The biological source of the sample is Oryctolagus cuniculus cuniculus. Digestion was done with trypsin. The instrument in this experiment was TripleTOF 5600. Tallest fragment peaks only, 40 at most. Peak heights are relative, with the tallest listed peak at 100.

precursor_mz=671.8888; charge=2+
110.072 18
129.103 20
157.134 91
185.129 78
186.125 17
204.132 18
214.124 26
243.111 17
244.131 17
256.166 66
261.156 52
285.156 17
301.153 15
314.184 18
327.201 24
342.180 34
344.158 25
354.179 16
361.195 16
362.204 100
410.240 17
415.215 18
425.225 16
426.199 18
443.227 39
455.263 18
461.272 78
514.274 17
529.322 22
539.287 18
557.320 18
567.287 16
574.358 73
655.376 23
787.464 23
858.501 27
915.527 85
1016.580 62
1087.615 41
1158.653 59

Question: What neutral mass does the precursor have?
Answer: First m/z − 1.00728, then × 2: 1341.763 Da.

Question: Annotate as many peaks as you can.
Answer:
204.132  y2+
261.156  y3+
362.204  y4+
461.272  y5+
574.358  y6+
787.464  y8+
858.501  y9+
915.527  y10+
1016.580  y11+
1087.615  y12+
1158.653  y13+
185.129  b2+
256.166  b3+
327.201  b4+
129.103  y1-H2O+
186.125  y2-H2O+
244.131  y3-NH3+
557.320  y6-NH3+
410.240  b5-H2O+
157.134  a2+
243.111  internal-GAN
285.156  internal-ANV
301.153  internal-AATG
342.180  internal-GANV
344.158  internal-TGAN

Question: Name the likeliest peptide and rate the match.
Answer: AIAATGANVIVTGGK
P(correct): 99%

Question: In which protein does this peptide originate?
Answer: T-complex protein 1 subunit theta (CCT8, G1SHZ8), residues 282 to 296.

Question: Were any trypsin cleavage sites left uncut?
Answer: None were missed.

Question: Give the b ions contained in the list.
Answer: b2, b3 and b4.